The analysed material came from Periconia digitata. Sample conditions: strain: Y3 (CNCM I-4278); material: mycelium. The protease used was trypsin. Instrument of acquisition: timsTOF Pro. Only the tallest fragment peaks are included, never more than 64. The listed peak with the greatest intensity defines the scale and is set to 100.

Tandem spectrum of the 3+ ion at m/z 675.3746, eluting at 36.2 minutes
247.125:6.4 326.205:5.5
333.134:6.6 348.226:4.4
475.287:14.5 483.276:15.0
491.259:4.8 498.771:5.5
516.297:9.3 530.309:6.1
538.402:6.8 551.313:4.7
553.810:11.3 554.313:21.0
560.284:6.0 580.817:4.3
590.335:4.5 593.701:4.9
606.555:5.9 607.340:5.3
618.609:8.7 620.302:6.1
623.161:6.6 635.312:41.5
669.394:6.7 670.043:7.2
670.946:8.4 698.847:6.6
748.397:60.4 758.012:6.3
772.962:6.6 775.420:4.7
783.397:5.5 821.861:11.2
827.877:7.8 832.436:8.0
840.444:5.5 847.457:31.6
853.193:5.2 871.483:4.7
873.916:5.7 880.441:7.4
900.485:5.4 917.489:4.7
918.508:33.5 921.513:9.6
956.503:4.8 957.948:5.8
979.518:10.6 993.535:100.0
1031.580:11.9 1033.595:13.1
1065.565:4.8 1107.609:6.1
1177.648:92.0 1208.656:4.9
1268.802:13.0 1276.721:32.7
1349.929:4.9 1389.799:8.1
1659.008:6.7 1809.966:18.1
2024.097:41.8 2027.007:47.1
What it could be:
#1 LTAERPDPIIAVIC[+57.0215]GAVTK - 0.99
Modified residues: carbamidomethylation on C14
Molecular formula: C89H154N24O27S
Precursor mass error: -5.7 ppm
Intensity explained: 60%
Backbone bonds with an ion: 9 of 18
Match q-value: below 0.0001
Taxon: Periconia digitata
Explained peaks: 475.287 (y5); 635.312 (y6); 748.397 (y7); 847.457 (y8); 918.508 (y9); 1031.580 (y10); 516.297 (y10++); 1809.966 (y17); 783.397 (b7); 880.441 (b8); 993.535 (b9); 553.810 (b10++); 1177.648 (b11); 1276.721 (b12); 1389.799 (b13); 775.420 (b14++); 900.485 (y9-H2O); 580.817 (b11-NH3++); 2024.097 (parent); 607.340 (PDPIIA internal)